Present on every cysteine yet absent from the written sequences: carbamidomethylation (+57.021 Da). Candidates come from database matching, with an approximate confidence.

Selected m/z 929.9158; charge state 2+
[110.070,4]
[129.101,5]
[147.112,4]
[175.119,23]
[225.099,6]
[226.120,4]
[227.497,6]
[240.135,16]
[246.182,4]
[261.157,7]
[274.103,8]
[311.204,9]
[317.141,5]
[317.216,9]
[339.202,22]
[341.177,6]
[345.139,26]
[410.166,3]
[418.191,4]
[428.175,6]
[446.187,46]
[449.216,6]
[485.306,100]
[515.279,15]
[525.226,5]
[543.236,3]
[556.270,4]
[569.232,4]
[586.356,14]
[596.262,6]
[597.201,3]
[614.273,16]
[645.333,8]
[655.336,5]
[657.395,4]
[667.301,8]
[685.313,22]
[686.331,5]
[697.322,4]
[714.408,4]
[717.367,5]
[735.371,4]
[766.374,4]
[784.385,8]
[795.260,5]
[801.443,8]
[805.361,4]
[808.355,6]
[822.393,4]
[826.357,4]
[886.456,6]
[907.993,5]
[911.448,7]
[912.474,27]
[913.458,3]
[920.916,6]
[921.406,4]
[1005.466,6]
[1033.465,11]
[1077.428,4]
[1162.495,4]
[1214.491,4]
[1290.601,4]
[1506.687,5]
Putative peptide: HSQTDKEPMCPVGMNK 99%
Mods: only the fixed ones
Theoretical neutral mass: 1857.8172 Da
Explained intensity: 16%
Cleavages seen: 10 of 15
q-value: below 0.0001
Protein match: Collagen type IV alpha 2 chain (COL4A2, F1N7Q7)
Residues whose order the peaks leave open: H1-S2, T4-D5, P8-M9, P11-V12, G13-M14
Annotated peaks: 1033.465 -> y9; 645.333 -> y6; 261.157 -> y2; 449.216 -> y4; 920.916 -> prec-H2O(2+); 225.099 -> b2; 808.355 -> b7-H2O; 129.101 -> y1-H2O; 1506.687 -> y13; 110.070 -> H immonium; 697.322 -> b6; 1162.495 -> y10; 569.232 -> b5; 921.406 -> prec-NH3(2+); 147.112 -> y1; 1214.491 -> b10; 1290.601 -> y11; 826.357 -> b7; 805.361 -> y7

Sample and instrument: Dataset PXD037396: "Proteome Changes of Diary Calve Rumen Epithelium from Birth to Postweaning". Species: Bos taurus. Digestion enzyme: trypsin. MS2 spectra: HCD, acquired on Q Exactive HF.